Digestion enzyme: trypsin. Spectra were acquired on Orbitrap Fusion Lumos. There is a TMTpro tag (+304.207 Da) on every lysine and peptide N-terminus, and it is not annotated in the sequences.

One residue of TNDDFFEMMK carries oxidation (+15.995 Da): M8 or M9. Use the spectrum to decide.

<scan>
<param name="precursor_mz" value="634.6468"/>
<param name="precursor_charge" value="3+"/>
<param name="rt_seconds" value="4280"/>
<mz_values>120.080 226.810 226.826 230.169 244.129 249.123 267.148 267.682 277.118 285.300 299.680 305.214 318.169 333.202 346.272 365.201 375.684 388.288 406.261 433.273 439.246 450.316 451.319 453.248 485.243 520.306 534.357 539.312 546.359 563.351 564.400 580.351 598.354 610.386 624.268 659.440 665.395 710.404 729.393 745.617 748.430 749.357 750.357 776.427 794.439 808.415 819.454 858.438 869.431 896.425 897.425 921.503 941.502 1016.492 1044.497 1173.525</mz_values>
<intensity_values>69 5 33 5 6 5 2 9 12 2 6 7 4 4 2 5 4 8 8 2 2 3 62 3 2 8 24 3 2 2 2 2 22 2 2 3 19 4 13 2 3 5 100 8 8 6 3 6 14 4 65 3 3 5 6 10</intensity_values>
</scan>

y2++ at 299.680 and y2+ at 598.354 will fit M9 but will not fit M8. The site turns out to be M9: TNDDFFEMM(+15.99)K.

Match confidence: 0.99
Peaks accounted for: [(750.36, "b4+"), (120.08, "F immonium"), (897.43, "b5+"), (451.32, "y1+"), (534.36, "y2-CH4SO+"), (598.35, "y2+"), (665.40, "y3-CH4SO+"), (869.43, "a5+"), (729.39, "y3+"), (277.12, "internal-FE"), (1173.53, "b7+"), (267.68, "y2-CH4SO++"), (406.26, "b1+"), (794.44, "y4-CH4SO+"), (520.31, "b2+"), (305.21, "tag ion"), (299.68, "y2++"), (1044.50, "b6+"), (858.44, "y4+"), (249.12, "internal-FE-CO"), (365.20, "y3++"), (1016.49, "a6+"), (333.20, "y3-CH4SO++"), (941.50, "y5-CH4SO+")]